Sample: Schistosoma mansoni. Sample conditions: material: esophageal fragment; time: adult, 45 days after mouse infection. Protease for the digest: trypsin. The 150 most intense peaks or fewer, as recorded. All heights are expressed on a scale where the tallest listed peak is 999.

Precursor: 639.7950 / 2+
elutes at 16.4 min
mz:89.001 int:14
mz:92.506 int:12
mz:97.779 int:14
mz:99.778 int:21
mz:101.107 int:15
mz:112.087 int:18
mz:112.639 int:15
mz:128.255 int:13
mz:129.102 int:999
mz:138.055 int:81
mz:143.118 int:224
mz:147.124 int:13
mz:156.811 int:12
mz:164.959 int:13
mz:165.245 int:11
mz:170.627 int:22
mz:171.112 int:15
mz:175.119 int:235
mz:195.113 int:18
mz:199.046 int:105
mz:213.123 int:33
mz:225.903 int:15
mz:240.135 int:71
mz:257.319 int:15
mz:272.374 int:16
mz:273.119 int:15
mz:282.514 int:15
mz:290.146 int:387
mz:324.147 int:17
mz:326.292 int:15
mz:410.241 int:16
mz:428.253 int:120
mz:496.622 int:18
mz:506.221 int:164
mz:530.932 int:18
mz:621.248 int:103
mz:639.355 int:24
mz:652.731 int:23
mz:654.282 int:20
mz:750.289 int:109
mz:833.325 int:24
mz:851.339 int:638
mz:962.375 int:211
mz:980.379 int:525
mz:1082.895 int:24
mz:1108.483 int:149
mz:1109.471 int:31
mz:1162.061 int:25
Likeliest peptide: GIKETEDTDDR
ID confidence: confident, 99%
Close rivals: nothing close
Calculated monoisotopic mass: 1277.5735 Da
Mass error: +1.5 ppm
Share of listed intensity explained: 63%
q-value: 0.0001
Measured neutral mass: 1277.575 Da
Stretches of unproven order: G1-I2, T8-D9
Assigned peaks:
* 175.119 = y(1)
* 290.146 = y(2)
* 506.221 = y(4)
* 621.248 = y(5)
* 750.289 = y(6)
* 851.339 = y(7)
* 980.379 = y(8)
* 1108.483 = y(9)
* 171.112 = b(2)
* 428.253 = b(4)
* 273.119 = y(2)-17
* 833.325 = y(7)-18
* 962.375 = y(8)-18
* 410.241 = b(4)-18
* 143.118 = a(2)
* 101.107 = imm(K)
* 112.087 = imm(R-17)